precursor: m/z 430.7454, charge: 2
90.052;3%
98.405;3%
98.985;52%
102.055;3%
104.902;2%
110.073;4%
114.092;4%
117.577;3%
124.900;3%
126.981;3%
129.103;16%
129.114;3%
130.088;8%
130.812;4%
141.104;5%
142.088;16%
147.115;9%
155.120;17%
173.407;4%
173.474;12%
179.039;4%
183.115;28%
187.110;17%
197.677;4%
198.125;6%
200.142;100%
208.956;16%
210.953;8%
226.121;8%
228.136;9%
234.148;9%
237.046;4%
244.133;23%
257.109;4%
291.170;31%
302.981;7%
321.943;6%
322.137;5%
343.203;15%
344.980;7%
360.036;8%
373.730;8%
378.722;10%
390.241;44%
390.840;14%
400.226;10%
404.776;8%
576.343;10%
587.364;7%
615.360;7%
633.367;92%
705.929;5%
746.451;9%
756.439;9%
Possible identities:
- NLGK[Carboxymethyl]VGSK | 75%
- something else | 25%
Neutral mass: 859.476 Da
Labelled peaks: 147.115 is y1 | 234.148 is y2 | 291.170 is y3 | 390.241 is y4 | 576.343 is y5 | 633.367 is y6 | 746.451 is y7 | 373.730 is y7++ | 228.136 is b2 | 129.103 is y1-H2O | 130.088 is y1-NH3 | 187.110 is y4-NH3++ | 615.360 is y6-H2O | 200.142 is a2 | 244.133 is int. GK[Carboxymethyl] | 343.203 is int. GK[Carboxymethyl]V | 400.226 is int. GK[Carboxymethyl]VG

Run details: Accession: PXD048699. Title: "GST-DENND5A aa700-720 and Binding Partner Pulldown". Taxonomy: Rattus norvegicus. Affinity pull-down from embryonic rat brain lysate using a GST-fusion of a DENND5A fragment (amino acids 700-720) to identify its binding partners, such as MUPP1 and PALS1. Enzyme used for proteolysis: trypsin. Acquisition was done on Orbitrap Fusion.